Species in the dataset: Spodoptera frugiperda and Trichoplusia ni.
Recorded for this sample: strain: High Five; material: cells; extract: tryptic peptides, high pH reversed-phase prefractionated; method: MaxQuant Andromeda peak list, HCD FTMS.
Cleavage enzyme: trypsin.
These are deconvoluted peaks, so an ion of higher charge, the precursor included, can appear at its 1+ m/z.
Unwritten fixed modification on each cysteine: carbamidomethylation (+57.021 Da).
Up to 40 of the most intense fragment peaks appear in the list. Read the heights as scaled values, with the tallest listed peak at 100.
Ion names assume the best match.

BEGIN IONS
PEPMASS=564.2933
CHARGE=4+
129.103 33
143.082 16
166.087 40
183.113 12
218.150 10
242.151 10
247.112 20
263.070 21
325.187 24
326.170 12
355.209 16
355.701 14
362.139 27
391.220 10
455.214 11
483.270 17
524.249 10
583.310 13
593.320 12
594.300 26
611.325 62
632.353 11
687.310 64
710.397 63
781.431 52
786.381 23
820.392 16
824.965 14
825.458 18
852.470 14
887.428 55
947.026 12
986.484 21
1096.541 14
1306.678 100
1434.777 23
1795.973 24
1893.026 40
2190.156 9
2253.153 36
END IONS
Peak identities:
ion	m/z
y1-H2O	129.103
internal AA	143.082
b2-CH4SO	183.113
y2	218.150
internal AAV	242.151
b2	247.112
internal M[Oxidation]D	263.070
internal PLD	326.170
y3	355.209
y6(2+)	355.701
b3	362.139
y7(2+)	391.220
internal PLDE	455.214
y4	483.270
y5-NH3	594.300
y5	611.325
y6	710.397
y7	781.431
b7	820.392
y8	852.470
y17(2+)	947.026
y10	1096.541
y12	1306.678
y13	1434.777
y16	1795.973
y17	1893.026
Putative peptide: VM[Oxidation]DPFTIKPLDEAAVQQHAK
Reliability: 99%
Mods: oxidation on M2; Calculated mass: 2253.1464 Da; Precursor error: -1.0 ppm; Matched intensity: 66%; Bond coverage: 13 of 19; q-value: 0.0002; Source protein: transketolase (LOC113499721, A0A7E5W6G7); Position in protein: 531-550; Taxon: Trichoplusia ni; Order not shown by the fragments: V1-M2, F5-I7, P9-L10, D11-E12, A19-K20